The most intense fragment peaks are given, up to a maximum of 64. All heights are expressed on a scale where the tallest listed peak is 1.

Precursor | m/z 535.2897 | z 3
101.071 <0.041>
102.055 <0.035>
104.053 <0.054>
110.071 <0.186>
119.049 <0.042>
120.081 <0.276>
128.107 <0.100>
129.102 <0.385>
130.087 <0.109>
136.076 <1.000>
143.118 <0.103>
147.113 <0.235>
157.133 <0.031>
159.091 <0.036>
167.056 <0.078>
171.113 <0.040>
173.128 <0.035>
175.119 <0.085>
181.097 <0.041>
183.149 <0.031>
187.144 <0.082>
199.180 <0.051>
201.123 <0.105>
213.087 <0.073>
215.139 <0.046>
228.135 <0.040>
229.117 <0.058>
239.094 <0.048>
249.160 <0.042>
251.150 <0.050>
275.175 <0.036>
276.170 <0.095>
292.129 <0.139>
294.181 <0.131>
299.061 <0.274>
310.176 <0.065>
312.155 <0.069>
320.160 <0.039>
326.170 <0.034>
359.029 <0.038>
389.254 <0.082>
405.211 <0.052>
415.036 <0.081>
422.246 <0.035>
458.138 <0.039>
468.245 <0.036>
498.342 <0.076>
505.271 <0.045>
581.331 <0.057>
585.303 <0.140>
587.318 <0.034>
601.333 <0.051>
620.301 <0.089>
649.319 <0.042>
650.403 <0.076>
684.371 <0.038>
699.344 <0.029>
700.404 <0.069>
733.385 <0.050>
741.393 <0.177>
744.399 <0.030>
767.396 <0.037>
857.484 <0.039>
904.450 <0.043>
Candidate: FKIPDVYGVYQFK
Probability correct: 99%
Modifications: none | Chemical formula: C80H114N16O19 | Theoretical neutral mass: 1602.8446 Da | Precursor error: +1.7 ppm | From protein: Dolichyl-diphosphooligosaccharide--protein glycosyltransferase 48 kDa subunit (Ost48, Q24319) | Protein positions: 363-375 | Organism: Drosophila melanogaster
Identified fragments: imm Y 136.08, y1-H2O 129.10, imm F 120.08, y1 147.11, y6 741.39, y4 585.30, YQ internal 292.13, y2 294.18, y1-NH3 130.09, b2 276.17, b3 389.25, PD internal 213.09, b6 700.40, PDV internal 312.16, y3-NH3 405.21, b5 601.33, y7 904.45, imm Q 101.07, VYG internal 320.16, y5 684.37, IPD internal 326.17

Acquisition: Species of origin: Drosophila melanogaster. Cleavage enzyme: trypsin. Instrument: Q Exactive; fragmentation: HCD.